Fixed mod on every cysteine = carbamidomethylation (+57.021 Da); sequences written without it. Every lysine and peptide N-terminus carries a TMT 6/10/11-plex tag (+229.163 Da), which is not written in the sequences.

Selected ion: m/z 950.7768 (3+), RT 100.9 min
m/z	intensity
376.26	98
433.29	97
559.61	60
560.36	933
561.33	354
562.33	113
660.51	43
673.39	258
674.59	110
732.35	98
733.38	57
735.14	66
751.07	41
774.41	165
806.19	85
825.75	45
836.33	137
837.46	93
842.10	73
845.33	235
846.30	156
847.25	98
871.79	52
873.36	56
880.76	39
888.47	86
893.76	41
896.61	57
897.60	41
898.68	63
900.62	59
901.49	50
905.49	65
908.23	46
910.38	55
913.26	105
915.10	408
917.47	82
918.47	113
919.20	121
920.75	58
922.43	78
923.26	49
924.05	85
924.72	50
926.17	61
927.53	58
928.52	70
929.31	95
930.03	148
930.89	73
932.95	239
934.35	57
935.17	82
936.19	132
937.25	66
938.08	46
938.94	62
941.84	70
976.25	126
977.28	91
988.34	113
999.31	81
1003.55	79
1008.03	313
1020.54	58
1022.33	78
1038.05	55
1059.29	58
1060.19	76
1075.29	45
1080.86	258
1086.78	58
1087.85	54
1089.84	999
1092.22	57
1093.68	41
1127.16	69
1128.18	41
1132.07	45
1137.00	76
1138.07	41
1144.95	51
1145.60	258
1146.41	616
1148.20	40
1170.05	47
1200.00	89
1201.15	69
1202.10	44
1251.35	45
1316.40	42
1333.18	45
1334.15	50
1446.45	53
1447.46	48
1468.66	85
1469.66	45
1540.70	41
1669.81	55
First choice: M[Oxidation]ANGLIMN[Deamidated]CCEQCGEYLPSK
Assignment confidence: 55%
Next best: M[Oxidation]AN[Deamidated]GLIMNCCEQCGEYLPSK - 35%; M[Oxidation]ANGLIMNCCEQ[Deamidated]CGEYLPSK - 5%
These differ only in where the modification sits.
Protein match: Zinc finger MYM-type protein 2 (ZMYM2, Q9UBW7) | Residues: 458-477 | Protein's organism: Homo sapiens | Observed mass: 2849.309 Da
Identified fragments, taking the likeliest candidate:
| m/z | ion |
|---|---|
| 1089.84 | b16^2 |
| 560.36 | y3 |
| 1146.41 | b17^2 |
| 915.10 | b13^2 |
| 561.33 | y3 M+1 |
| 1008.03 | b15^2 |
| 673.39 | y4 |
| 845.33 | b6 |
| 846.30 | b6 M+1 |
| 836.33 | y5 |
| 976.25 | b7 |
| 674.59 | y4 M+1 |
| 732.35 | b5 |
| 376.26 | y1 |
| 929.31 | y13-17^2 or y13-18^2 |
| 837.46 | y5 M+1 |
| 977.28 | b7 M+1 |
| 1003.55 | y14^2 |
| 1060.19 | y15^2 |
| 733.38 | b5 M+1 |
| 1144.95 | y17^2 |
| 1540.70 | b11 |

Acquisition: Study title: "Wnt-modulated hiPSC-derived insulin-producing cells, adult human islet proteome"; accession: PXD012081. This one is from Homo sapiens. Conditions of this sample: run type: fraction series; material: hiPSC-derived pancreatic endocrine cells and adult pancreatic islets (mixed in TMT pool); extract: basic pH reversed-phase peptide fraction. Proteolysis: trypsin. Mass spectrometer: Orbitrap Fusion. Fragmentation method: CID. Fragments were measured at unit resolution, so match them within 0.5 m/z.